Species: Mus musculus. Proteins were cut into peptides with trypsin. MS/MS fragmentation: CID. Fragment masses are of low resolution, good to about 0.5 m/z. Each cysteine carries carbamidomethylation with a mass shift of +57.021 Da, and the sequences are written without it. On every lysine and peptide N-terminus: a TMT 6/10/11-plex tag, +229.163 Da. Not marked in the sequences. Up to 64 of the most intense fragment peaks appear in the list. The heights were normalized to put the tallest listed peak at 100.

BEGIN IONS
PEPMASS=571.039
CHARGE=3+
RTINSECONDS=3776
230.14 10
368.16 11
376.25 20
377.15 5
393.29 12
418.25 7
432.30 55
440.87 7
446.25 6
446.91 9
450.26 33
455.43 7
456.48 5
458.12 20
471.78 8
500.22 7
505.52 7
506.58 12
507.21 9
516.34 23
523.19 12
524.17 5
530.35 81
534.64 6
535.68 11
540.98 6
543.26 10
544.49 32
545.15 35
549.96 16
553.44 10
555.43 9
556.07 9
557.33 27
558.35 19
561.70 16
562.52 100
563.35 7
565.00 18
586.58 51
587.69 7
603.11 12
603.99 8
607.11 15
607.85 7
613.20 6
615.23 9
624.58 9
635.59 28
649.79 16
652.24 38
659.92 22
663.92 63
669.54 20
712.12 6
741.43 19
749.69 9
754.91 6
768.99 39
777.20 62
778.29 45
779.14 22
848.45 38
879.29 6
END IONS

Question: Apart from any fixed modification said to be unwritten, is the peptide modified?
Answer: No, none.

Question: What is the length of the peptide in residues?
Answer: Number of residues: 11.

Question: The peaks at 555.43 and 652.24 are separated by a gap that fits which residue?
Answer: The two peaks differ by 96.81; this matches proline (P), residue mass 97.05.

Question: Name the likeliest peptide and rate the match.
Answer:
- YLKPVPGLPLR (0.99)

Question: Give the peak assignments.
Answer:
b5++	530.35
b8++	663.92
b3++	432.30
b10++	768.99
y6+	652.24
y8+	848.45
y10++	659.92
y7++	376.25
b1+	393.29
y5+	555.43

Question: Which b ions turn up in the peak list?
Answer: b1, b3, b5, b8 and b10.

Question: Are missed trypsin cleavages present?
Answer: The peptide contains none.

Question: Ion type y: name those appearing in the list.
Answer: y5, y6, y7, y8 and y10.

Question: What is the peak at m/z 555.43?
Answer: The peak at m/z 555.43 is the ion y5+, which here means the last 5 residues (GLPLR), charge 1+.